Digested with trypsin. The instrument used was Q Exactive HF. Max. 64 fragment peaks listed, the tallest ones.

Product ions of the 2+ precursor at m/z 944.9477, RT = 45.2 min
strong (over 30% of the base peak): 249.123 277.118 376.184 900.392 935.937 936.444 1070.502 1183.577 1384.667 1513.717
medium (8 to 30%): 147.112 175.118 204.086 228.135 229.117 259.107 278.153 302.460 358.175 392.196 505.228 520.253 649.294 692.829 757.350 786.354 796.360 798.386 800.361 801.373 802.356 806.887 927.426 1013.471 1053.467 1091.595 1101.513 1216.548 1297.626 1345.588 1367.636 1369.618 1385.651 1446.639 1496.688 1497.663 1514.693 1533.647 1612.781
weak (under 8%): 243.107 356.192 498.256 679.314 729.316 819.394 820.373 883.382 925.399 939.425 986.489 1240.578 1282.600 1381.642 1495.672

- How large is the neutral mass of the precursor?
  Using (m/z − 1.00728) × 2, the mass is 1887.881 Da.

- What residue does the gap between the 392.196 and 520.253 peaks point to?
  The interval measures 128.057 and matches glutamine (Q), residue mass 128.059.

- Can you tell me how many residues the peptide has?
  Residues: 16.

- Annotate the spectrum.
  - y1 +K, 147.112
- y2 +M, 278.153
- y3 +N, 392.196
- y4 +Q, 520.253
- y5 +E, 649.294
- y6 +H, 786.354
- y7 +N, 900.392
- y8 +L, 1013.471
- y9 +G, 1070.502
- y10 +L, 1183.577
- y11 +N, 1297.626
- y12 +S, 1384.667
- y12(2+), 692.829
- y13 +E, 1513.717
- y13(2+), 757.350
- y14 +V, 1612.781
- y14(2+), 806.887
- b2 +EF, 277.118
- b3 +V, 376.184
- b4 +E, 505.228
- b7 +SNL, 819.394
- b11, 1240.578
- b12 +E, 1369.618
- y7-NH3, 883.382
- y9-NH3, 1053.467
- y12-NH3, 1367.636
- y13-H2O, 1495.672
- y13-NH3, 1496.688
- y14-NH3(2+), 798.386
- b2-H2O, 259.107
- b3-H2O, 358.175
- b7-H2O, 801.373
- b7-NH3, 802.356
- a2, 249.123
- precursor-H2O(2+), 935.937
- precursor-NH3(2+), 936.444
- NL internal, 228.135
- VE internal, 229.117
- QN internal, 243.107

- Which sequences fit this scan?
  EFVESNLGLNHEQNMK - 0.99

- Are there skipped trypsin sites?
  No.